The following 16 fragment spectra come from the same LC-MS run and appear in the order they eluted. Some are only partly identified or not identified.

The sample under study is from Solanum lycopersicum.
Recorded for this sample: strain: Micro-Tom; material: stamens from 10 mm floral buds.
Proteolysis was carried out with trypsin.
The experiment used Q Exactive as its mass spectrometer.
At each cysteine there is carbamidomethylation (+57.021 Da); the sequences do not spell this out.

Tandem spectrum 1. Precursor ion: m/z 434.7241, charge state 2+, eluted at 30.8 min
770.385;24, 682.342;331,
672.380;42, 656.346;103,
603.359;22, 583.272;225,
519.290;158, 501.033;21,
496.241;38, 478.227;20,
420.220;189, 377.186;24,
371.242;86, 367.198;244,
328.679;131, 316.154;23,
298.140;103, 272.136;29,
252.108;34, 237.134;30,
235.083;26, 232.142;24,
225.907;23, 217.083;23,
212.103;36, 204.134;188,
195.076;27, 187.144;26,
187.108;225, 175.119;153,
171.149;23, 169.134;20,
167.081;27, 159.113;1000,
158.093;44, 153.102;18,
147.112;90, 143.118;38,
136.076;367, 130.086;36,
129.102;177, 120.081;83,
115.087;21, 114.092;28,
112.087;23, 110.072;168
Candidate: SVVSEYGK, probability 99%
Mods: none; Intensity explained: 62%; Cleavages seen: 6 of 7
Fragment annotation: 147.112 is y1, 204.134 is y2, 367.198 is y3, 496.241 is y4, 583.272 is y5, 682.342 is y6, 187.108 is b2, 129.102 is y1-H2O, 130.086 is y1-NH3, 478.227 is y4-H2O, 159.113 is a2, 217.083 is SE internal, 136.076 is immonium Y

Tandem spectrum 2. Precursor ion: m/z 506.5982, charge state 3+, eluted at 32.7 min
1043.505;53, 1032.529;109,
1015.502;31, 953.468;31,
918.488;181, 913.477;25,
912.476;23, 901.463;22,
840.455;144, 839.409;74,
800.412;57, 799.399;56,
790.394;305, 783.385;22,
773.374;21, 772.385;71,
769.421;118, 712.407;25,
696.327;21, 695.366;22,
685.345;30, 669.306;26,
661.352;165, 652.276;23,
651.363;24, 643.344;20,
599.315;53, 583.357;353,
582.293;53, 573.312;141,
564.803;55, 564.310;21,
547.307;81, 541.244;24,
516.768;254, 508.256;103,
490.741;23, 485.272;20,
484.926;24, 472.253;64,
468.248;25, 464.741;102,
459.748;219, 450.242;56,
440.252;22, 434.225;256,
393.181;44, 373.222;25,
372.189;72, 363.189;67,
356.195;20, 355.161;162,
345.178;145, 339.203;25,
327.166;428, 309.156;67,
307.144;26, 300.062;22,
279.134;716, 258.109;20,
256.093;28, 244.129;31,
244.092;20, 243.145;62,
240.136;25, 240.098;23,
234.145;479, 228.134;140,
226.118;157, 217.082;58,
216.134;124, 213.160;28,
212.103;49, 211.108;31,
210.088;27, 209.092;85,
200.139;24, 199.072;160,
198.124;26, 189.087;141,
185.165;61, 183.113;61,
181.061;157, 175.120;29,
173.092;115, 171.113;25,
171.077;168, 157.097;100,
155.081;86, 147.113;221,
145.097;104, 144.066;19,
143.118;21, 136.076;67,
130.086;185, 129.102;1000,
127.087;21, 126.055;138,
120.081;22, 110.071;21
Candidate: ESGVINKENIAESK, probability 99%
Mods: none; Intensity explained: 59%; Cleavages seen: 11 of 13
Fragment annotation: 147.113 is y1, 234.145 is y2, 363.189 is y3, 434.225 is y4, 547.307 is y5, 661.352 is y6, 790.394 is y7, 918.488 is y8, 459.748 is y8++, 1032.529 is y9, 516.768 is y9++, 573.312 is y10++, 651.363 is y12++, 217.082 is b2, 129.102 is y1-H2O, 130.086 is y1-NH3, 216.134 is y2-H2O, 345.178 is y3-H2O, 173.092 is y3-H2O++, 643.344 is y6-H2O, 772.385 is y7-H2O, 773.374 is y7-NH3, 901.463 is y8-NH3, 1015.502 is y9-NH3, 508.256 is y9-NH3++, 564.310 is y10-H2O++, 564.803 is y10-NH3++, 199.072 is b2-H2O, 256.093 is b3-H2O, 355.161 is b4-H2O, 468.248 is b5-H2O, 582.293 is b6-H2O, 953.468 is b9-H2O, 189.087 is a2, 157.097 is GV internal, 185.165 is VI-CO internal, 200.139 is IN-CO internal, 213.160 is VI internal, 226.118 is SGV-H2O internal, 228.134 is IN internal, 243.145 is NK internal, 244.092 is EN internal, 244.129 is SGV internal, 372.189 is NKE internal, 485.272 is INKE internal

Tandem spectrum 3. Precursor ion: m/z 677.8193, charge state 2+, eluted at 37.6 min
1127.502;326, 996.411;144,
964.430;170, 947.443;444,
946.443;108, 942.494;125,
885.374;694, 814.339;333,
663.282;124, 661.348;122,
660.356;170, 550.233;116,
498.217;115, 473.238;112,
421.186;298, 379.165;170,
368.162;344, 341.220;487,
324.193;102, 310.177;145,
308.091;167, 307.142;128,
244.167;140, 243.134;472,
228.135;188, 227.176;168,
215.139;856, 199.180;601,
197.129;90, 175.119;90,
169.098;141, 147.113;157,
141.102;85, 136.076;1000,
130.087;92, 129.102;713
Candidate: EIVQATYENCK, probability 99%
Mods: only the fixed ones; Intensity explained: 61%; Cleavages seen: 7 of 10
Fragment annotation: 147.113 is y1, 307.142 is y2, 421.186 is y3, 550.233 is y4, 814.339 is y6, 885.374 is y7, 243.134 is b2, 129.102 is y1-H2O, 130.087 is y1-NH3, 996.411 is y8-NH3, 498.217 is y8-H2O++, 324.193 is b3-H2O, 215.139 is a2, 228.135 is VQ internal, 341.220 is IVQ internal, 136.076 is immonium Y

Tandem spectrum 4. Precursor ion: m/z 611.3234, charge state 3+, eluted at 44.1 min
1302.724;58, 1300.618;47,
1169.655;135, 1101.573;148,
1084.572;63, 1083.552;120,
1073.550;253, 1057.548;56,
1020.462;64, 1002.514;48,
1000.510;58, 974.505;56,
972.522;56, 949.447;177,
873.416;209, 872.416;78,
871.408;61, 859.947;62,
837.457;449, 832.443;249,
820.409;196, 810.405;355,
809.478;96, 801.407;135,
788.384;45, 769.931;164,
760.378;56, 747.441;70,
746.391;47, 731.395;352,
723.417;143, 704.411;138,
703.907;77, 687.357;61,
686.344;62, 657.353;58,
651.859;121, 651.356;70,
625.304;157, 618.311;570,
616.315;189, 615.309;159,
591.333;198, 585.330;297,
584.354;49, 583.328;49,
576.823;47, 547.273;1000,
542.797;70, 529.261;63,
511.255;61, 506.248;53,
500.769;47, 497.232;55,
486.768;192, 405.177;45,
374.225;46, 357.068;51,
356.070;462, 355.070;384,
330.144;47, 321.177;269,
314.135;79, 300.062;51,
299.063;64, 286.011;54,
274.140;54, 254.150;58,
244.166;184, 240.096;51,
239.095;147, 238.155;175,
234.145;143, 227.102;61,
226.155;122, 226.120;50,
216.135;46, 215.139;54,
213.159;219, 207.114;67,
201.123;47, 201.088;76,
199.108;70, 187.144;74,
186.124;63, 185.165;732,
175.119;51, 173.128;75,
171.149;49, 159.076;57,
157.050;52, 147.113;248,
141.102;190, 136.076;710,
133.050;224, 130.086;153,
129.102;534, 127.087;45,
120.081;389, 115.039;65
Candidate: LVERPQNYTIAPESSK, probability 50%; else LVERPQNYTLAPESSK, probability 50%
Mass alone cannot separate the I and L versions.
Fragment annotation (best match): 147.113 is y1, 234.145 is y2, 321.177 is y3, 547.273 is y5, 274.140 is y5++, 618.311 is y6, 731.395 is y7, 832.443 is y8, 810.405 is y14++, 859.947 is y15++, 213.159 is b2, 723.417 is b6, 837.457 is b7, 500.769 is b8++, 1101.573 is b9, 129.102 is y1-H2O, 130.086 is y1-NH3, 216.135 is y2-H2O, 529.261 is y5-H2O, 801.407 is y14-H2O++, 1083.552 is b9-H2O, 185.165 is a2, 187.144 is TI-CO internal, 199.108 is PE-CO internal, 215.139 is TI internal, 226.120 is PQ internal, 227.102 is PE internal, 314.135 is PES internal, 136.076 is immonium Y

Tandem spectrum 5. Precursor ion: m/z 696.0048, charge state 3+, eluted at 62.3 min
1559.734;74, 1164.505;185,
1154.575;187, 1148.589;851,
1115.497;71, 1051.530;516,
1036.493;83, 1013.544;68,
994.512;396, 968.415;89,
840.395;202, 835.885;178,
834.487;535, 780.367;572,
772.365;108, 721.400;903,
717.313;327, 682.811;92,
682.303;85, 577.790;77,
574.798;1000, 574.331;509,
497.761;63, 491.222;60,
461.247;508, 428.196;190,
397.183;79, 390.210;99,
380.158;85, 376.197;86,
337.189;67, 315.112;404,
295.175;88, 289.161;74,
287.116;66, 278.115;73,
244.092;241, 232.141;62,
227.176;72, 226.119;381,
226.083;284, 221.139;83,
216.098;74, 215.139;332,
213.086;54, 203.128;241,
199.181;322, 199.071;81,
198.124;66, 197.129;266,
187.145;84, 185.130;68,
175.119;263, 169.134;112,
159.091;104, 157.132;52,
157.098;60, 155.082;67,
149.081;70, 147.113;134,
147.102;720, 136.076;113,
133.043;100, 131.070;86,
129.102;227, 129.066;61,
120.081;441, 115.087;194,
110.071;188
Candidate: LTSPQPVFTFNHPEDSNR, probability 99%
Mods: none; Intensity explained: 22%; Cleavages seen: 10 of 17
Fragment annotation: 175.119 is y1, 289.161 is y2, 376.197 is y3, 491.222 is y4, 717.313 is y6, 968.415 is y8, 1115.497 is y9, 682.303 is y11++, 1559.734 is y13, 780.367 is y13++, 215.139 is b2, 835.885 is y14-NH3++, 197.129 is b2-H2O, 187.145 is a2, 110.071 is immonium H, 120.081 is immonium F, 682.811 is y11++ 13C

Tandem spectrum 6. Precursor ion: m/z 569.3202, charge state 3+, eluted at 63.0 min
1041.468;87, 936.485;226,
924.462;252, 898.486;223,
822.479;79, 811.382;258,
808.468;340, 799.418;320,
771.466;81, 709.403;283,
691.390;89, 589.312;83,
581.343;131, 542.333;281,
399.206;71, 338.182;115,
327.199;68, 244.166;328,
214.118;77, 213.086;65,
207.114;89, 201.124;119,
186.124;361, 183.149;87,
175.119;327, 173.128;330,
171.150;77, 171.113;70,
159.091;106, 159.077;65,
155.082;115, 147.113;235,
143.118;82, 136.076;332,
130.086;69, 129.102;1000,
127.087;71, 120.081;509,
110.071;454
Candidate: VKEEIEAVVQSIHPK, probability 90%
Mods: none; Intensity explained: 45%; Cleavages seen: 6 of 14
Fragment annotation: 147.113 is y1, 244.166 is y2, 581.343 is y5, 709.403 is y6, 808.468 is y7, 799.418 is b7, 898.486 is b8, 129.102 is y1-H2O, 130.086 is y1-NH3, 691.390 is y6-H2O, 338.182 is SIH internal, 110.071 is immonium H

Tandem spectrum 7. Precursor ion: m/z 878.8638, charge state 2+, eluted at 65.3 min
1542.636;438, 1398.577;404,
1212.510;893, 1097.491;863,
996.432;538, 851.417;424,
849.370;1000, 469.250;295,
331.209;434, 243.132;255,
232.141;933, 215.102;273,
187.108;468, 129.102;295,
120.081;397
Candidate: DVGSGEDTFDCGWVGR, probability 99%
Mods: only the fixed ones; Intensity explained: 84%; Cleavages seen: 8 of 15
Fragment annotation: 232.141 is y2, 331.209 is y3, 849.370 is y7, 996.432 is y8, 1097.491 is y9, 1212.510 is y10, 1398.577 is y12, 1542.636 is y14, 215.102 is b2, 187.108 is a2, 120.081 is immonium F

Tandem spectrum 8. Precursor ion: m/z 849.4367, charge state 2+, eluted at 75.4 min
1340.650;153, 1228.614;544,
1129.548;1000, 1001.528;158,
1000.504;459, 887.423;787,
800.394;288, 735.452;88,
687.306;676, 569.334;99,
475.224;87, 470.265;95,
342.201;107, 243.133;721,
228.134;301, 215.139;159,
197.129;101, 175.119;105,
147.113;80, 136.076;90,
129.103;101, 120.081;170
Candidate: LEVQVEISLPDENGR, probability 99%
Mods: none; Intensity explained: 85%; Cleavages seen: 10 of 14
Fragment annotation: 175.119 is y1, 475.224 is y4, 687.306 is y6, 800.394 is y7, 887.423 is y8, 1000.504 is y9, 1129.548 is y10, 1228.614 is y11, 243.133 is b2, 342.201 is b3, 470.265 is b4, 569.334 is b5, 215.139 is a2, 228.134 is VQ internal

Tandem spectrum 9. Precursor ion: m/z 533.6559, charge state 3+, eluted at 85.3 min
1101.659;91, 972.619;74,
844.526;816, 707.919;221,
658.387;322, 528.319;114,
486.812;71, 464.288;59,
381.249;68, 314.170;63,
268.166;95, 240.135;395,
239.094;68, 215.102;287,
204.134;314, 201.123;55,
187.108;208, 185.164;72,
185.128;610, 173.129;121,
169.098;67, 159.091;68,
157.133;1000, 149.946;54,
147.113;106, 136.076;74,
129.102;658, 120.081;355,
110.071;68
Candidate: ALVDVEKPGLLFLGK, probability 99%
Mods: none; Intensity explained: 84%; Cleavages seen: 8 of 14
Fragment annotation: 147.113 is y1, 204.134 is y2, 464.288 is y4, 844.526 is y8, 972.619 is y9, 486.812 is y9++, 1101.659 is y10, 658.387 is y12++, 707.919 is y13++, 185.128 is b2, 129.102 is y1-H2O, 187.108 is y2-NH3, 157.133 is a2, 215.102 is VD internal, 268.166 is PGL internal, 314.170 is VDV internal, 381.249 is PGLL internal, 528.319 is PGLLF internal, 120.081 is immonium F

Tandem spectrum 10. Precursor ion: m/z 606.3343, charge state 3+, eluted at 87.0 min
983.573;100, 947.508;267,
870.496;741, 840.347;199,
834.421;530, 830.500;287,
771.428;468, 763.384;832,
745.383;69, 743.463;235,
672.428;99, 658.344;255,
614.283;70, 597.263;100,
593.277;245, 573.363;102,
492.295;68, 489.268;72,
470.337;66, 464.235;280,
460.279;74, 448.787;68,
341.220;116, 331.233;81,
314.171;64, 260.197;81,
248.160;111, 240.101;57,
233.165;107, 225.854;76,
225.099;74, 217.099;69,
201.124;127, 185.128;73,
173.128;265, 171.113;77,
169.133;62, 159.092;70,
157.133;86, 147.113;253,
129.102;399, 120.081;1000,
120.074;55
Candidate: KLSVDDLVLAGLESETK, probability 99%
Mods: none; Intensity explained: 63%; Cleavages seen: 9 of 16
Fragment annotation: 147.113 is y1, 248.160 is y2, 464.235 is y4, 593.277 is y5, 763.384 is y7, 834.421 is y8, 947.508 is y9, 658.344 is b6, 771.428 is b7, 870.496 is b8, 983.573 is b9, 492.295 is b9++, 129.102 is y1-H2O, 745.383 is y7-H2O, 157.133 is LA-CO internal, 171.113 is GL internal, 173.128 is LS-CO internal, 185.128 is LA internal, 201.124 is LS internal, 341.220 is VLAG internal
Likely also present: SHGLSDQDFSAVIEALK/3 at m/z 606.31, with 225.099 is b2, 260.197 is y2, 331.233 is y3, 460.279 is y4, 573.363 is y5, 597.263 is b6, 672.428 is y6, 743.463 is y7, 830.500 is y8, 840.347 is b8

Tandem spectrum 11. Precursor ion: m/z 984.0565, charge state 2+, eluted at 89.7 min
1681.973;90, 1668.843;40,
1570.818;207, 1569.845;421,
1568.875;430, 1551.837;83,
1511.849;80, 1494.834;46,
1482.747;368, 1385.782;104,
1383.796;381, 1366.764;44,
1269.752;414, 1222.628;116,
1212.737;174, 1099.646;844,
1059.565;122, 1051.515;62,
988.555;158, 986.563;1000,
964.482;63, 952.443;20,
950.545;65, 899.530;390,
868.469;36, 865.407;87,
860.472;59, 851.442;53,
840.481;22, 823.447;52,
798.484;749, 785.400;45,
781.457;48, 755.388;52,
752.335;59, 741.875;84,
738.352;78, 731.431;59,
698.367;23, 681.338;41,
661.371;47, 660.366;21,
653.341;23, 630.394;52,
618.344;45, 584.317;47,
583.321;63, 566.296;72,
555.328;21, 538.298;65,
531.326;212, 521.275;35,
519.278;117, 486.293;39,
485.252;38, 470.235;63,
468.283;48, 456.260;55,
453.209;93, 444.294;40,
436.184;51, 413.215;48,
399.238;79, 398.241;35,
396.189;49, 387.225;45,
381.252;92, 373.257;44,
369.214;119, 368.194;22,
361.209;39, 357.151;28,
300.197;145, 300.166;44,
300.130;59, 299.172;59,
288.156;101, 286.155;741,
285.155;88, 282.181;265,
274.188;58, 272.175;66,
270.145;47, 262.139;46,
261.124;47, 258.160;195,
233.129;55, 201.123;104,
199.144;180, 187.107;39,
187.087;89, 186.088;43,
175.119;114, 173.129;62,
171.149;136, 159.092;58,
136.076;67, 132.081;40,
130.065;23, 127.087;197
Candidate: VWIGQNGLLSTPAVSAVVR, probability 99%
Mods: none; Intensity explained: 64%; Cleavages seen: 16 of 18
Fragment annotation: 175.119 is y1, 274.188 is y2, 373.257 is y3, 444.294 is y4, 531.326 is y5, 630.394 is y6, 798.484 is y8, 899.530 is y9, 986.563 is y10, 1099.646 is y11, 1212.737 is y12, 1269.752 is y13, 1383.796 is y14, 1511.849 is y15, 1568.875 is y16, 1681.973 is y17, 286.155 is b2, 399.238 is b3, 456.260 is b4, 584.317 is b5, 698.367 is b6, 755.388 is b7, 868.469 is b8, 781.457 is y8-NH3, 1366.764 is y14-NH3, 1494.834 is y15-NH3, 1551.837 is y16-NH3, 681.338 is b6-NH3, 738.352 is b7-NH3, 851.442 is b8-NH3, 258.160 is a2, 171.149 is VV-CO internal, 173.129 is LS-CO internal, 186.088 is GQ internal, 187.107 is VS internal, 199.144 is VV internal, 201.123 is LS internal, 270.145 is TPA internal, 285.155 is NGL internal, 299.172 is IGQ internal, 300.130 is GQN internal, 357.151 is GQNG internal, 369.214 is TPAV internal, 398.241 is NGLL internal, 413.215 is IGQN internal, 485.252 is WIGQ internal, 159.092 is immonium W

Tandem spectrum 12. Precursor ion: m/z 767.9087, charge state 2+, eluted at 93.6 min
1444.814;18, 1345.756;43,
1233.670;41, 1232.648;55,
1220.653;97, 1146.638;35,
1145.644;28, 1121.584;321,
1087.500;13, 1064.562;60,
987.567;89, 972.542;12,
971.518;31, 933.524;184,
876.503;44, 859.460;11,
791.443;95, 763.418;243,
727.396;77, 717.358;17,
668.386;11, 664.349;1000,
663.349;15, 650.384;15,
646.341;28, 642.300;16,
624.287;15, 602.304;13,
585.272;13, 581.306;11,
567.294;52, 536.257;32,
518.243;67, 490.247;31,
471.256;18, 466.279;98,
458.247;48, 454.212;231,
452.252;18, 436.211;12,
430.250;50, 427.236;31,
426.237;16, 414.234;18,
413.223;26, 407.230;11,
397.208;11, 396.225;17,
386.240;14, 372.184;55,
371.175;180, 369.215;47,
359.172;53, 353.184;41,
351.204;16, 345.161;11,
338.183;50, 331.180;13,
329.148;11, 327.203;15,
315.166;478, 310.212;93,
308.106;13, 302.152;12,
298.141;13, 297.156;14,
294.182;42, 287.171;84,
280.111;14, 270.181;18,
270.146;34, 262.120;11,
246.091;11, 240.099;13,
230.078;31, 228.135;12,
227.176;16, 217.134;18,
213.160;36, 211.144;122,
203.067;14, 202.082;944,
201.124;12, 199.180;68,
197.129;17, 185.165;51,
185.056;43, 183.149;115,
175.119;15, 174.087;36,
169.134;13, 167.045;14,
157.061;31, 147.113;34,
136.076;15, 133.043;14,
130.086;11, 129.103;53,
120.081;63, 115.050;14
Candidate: SNLVGMGIVPLCFK, probability 99%
Mods: only the fixed ones; Intensity explained: 76%; Cleavages seen: 12 of 13
Fragment annotation: 147.113 is y1, 294.182 is y2, 454.212 is y3, 567.294 is y4, 664.349 is y5, 763.418 is y6, 876.503 is y7, 933.524 is y8, 1064.562 is y9, 1121.584 is y10, 1220.653 is y11, 202.082 is b2, 315.166 is b3, 414.234 is b4, 471.256 is b5, 129.103 is y1-H2O, 130.086 is y1-NH3, 185.056 is b2-NH3, 297.156 is b3-H2O, 298.141 is b3-NH3, 396.225 is b4-H2O, 397.208 is b4-NH3, 585.272 is b6-NH3, 174.087 is a2, 287.171 is a3, 386.240 is a4, 169.134 is VP-CO internal, 183.149 is PL-CO internal, 185.165 is LV-CO internal, 197.129 is VP internal, 211.144 is PL internal, 213.160 is LV internal, 228.135 is NL internal, 246.091 is GMG internal, 270.181 is LVG internal, 280.111 is CF-CO internal, 302.152 is MGI internal, 308.106 is CF internal, 310.212 is IVP internal, 327.203 is NLV internal, 345.161 is VGMG internal, 359.172 is GMGI internal, 371.175 is PLC internal, 518.243 is PLCF internal, 120.081 is immonium F, 133.043 is immonium C(cam)

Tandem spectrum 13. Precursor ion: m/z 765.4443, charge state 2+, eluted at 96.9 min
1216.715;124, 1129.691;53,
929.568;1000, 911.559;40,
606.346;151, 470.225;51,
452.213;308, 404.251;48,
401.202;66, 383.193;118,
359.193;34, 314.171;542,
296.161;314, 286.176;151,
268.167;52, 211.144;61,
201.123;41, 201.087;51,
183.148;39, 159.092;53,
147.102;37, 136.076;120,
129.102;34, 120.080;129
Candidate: [Acetyl]-ASLSSIPLLTTGVTK, probability 90%
Mods: acetylation on the N-terminus; Intensity explained: 81%; Cleavages seen: 6 of 14
Fragment annotation: 404.251 is y4, 606.346 is y6, 929.568 is y9, 1129.691 is y11, 1216.715 is y12, 201.087 is b2, 314.171 is b3, 401.202 is b4, 129.102 is y1-H2O, 911.559 is y9-H2O, 296.161 is b3-H2O, 383.193 is b4-H2O, 470.225 is b5-H2O, 286.176 is a3, 183.148 is IP-CO internal, 201.123 is SL internal, 211.144 is IP internal, 359.193 is TTGV internal

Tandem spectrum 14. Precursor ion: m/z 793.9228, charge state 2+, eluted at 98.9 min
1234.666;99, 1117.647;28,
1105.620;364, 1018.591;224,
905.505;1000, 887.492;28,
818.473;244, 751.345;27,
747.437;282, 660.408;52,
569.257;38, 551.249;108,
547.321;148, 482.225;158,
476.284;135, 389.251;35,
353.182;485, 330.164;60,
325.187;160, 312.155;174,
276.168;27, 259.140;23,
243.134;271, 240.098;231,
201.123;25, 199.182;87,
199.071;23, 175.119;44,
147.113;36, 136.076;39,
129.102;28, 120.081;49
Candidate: [Gln->pyro-Glu]-QQLESISASLASLTR, probability 99%
Mods: cyclisation to pyroglutamate on the N-terminus; Intensity explained: 93%; Cleavages seen: 13 of 14
Fragment annotation: 175.119 is y1, 276.168 is y2, 389.251 is y3, 476.284 is y4, 547.321 is y5, 660.408 is y6, 747.437 is y7, 818.473 is y8, 905.505 is y9, 1018.591 is y10, 1105.620 is y11, 1234.666 is y12, 240.098 is b2, 353.182 is b3, 482.225 is b4, 569.257 is b5, 259.140 is y2-NH3, 887.492 is y9-H2O, 551.249 is b5-H2O, 325.187 is a3, 201.123 is SI internal, 243.134 is LE internal, 312.155 is LES-H2O internal, 330.164 is LES internal

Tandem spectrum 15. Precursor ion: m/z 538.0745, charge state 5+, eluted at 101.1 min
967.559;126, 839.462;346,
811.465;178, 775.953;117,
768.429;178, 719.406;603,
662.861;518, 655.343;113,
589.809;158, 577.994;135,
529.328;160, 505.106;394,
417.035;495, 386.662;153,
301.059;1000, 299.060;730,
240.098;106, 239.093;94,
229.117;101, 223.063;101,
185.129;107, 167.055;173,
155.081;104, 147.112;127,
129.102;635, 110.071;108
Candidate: SKDSSDSTEQALLDELKALEEHLK, probability 90%
Mods: none; Intensity explained: 43%; Cleavages seen: 9 of 23
Fragment annotation: 147.112 is y1, 655.343 is y5, 768.429 is y6, 839.462 is y7, 967.559 is y8, 662.861 is y11++, 719.406 is y12++, 775.953 is y13++, 811.465 is y14++, 129.102 is y1-H2O, 110.071 is immonium H

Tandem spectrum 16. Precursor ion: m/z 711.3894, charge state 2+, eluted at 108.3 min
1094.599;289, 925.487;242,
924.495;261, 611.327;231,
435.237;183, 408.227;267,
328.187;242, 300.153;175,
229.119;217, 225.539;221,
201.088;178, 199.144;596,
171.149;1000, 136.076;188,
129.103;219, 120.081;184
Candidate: VVEAVEAIMSFVK, probability 90%
Mods: none; Intensity explained: 73%; Cleavages seen: 4 of 12
Fragment annotation: 611.327 is y5, 924.495 is y8, 1094.599 is y10, 199.144 is b2, 328.187 is b3, 129.103 is y1-H2O, 171.149 is a2, 201.088 is EA internal, 229.119 is VE internal, 120.081 is immonium F